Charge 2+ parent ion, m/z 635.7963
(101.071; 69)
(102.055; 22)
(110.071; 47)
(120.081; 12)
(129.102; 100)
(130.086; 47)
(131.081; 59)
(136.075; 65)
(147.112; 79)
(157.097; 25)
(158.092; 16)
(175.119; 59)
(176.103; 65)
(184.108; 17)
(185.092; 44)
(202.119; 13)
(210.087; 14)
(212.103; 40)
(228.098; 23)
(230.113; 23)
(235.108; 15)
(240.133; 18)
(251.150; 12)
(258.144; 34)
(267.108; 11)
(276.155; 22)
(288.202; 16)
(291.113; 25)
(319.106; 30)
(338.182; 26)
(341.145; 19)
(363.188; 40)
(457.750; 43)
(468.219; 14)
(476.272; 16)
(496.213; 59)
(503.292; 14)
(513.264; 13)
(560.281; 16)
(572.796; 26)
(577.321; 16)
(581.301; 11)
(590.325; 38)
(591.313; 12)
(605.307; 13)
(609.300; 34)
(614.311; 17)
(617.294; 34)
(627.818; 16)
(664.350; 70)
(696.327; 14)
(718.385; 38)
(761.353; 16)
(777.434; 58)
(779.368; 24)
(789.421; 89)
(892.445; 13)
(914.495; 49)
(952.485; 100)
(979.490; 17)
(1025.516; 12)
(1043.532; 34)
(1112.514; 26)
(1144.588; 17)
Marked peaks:
101.071  imm. Q
131.081  a1
136.075  imm. Y
158.092  y1-NH3
175.119  y1
288.202  y2
291.113  a2
319.106  b2
503.292  y4
590.325  y5
718.385  y6
789.421  y7
952.485  y8
1112.514  y9
ID: (+57.02)-TC(+57.02)YAQSSQIR
Certainty: 80%
Other possibilities: none
Precursor neutral mass: 1269.578 Da

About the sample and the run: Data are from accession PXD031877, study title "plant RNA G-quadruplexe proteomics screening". Species sampled: Arabidopsis thaliana. Conditions of this sample: material: 7-day-old seedling lysate. Proteolysis was carried out with trypsin. For these measurements the instrument was Q Exactive HF-X.